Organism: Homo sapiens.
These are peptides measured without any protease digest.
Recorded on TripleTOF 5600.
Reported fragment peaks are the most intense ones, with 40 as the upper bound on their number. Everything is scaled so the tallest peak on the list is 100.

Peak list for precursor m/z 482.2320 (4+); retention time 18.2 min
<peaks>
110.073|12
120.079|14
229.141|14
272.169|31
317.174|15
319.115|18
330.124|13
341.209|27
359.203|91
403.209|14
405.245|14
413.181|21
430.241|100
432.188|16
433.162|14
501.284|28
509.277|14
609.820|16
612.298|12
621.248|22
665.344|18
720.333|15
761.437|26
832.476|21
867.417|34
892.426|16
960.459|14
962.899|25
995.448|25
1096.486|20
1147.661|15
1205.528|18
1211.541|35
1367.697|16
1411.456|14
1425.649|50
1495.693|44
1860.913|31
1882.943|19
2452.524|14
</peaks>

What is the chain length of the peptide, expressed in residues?
Residues: 17.

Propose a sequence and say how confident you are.
VDDTQFVRFDSDAASPR (prob. 0.99)

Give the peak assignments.
immonium F (120.079); y(2) (272.169); b(3) (330.124); y(3) (359.203); b(4)-H2O (413.181); y(4) (430.241); y(5) (501.284); b(10)^2 (612.298); b(16)-H2O^2 (867.417); b(10)-H2O (1205.528); y(12) (1367.697); b(12) (1425.649); y(13) (1495.693)